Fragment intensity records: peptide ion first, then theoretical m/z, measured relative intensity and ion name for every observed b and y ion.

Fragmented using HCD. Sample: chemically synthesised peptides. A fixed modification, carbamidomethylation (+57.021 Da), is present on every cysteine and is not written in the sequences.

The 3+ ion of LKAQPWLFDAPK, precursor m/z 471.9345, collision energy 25
147.113 3 y1
215.618 1 y4^2
221.145 1 b4^2
242.186 7 b2
244.166 26 y2
269.671 2 b5^2
289.153 11 y5^2
313.223 2 b3
315.203 18 y3
345.695 6 y6^2
362.711 25 b6^2
419.253 7 b7^2
430.230 23 y4
441.282 13 b4
487.261 20 y8^2
492.787 1 b8^2
538.335 10 b5
577.298 100 y5
650.856 7 y11^2
690.382 85 y6
724.414 26 b6
837.498 8 b7
876.461 6 y7
973.514 4 y8
1099.594 1 b9

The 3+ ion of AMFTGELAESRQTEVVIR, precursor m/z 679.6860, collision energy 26
175.119 2 y1
203.085 21 b2
350.153 6 b3
387.271 1 y3
451.201 4 b4
486.340 2 y4
500.799 1 y8^2
508.222 1 b5
544.315 5 y9^2
608.836 7 y10^2
615.382 1 y5
637.265 1 b6
644.354 19 y11^2
700.896 18 y12^2
716.430 1 y6
750.349 1 b7
765.418 11 y13^2
793.928 74 y14^2
825.893 10 b15^2
844.452 79 y15^2
917.987 100 y16^2
983.507 2 y17^2

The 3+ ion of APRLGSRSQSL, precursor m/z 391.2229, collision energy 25
132.102 22 y1
219.134 10 y2
347.193 2 y3
369.722 3 b7^2
413.238 3 b8^2
477.267 58 b9^2
502.286 3 y9^2
520.783 100 b10^2
550.812 26 y10^2
590.326 1 y5

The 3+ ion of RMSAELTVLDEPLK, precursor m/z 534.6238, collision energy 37
147.113 35 y1
260.197 14 y2
288.149 4 b2
357.250 63 y3
375.181 3 b3
395.200 3 b7^2
446.218 18 b4
486.292 15 y4
575.261 100 b5
601.319 31 y5
688.345 36 b6
714.403 52 y6
789.392 22 b7
813.472 23 y7
888.461 8 b8
914.519 10 y8

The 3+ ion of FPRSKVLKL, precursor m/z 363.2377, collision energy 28
132.102 9 y1
236.678 2 y4^2
245.128 1 b2
260.197 18 y2
308.682 3 b5^2
358.216 5 b6^2
373.281 8 y3
422.292 4 y7^2
470.819 100 y8^2
472.349 4 y4
478.806 8 b8^2
616.357 10 b5
715.425 5 b6
828.509 8 b7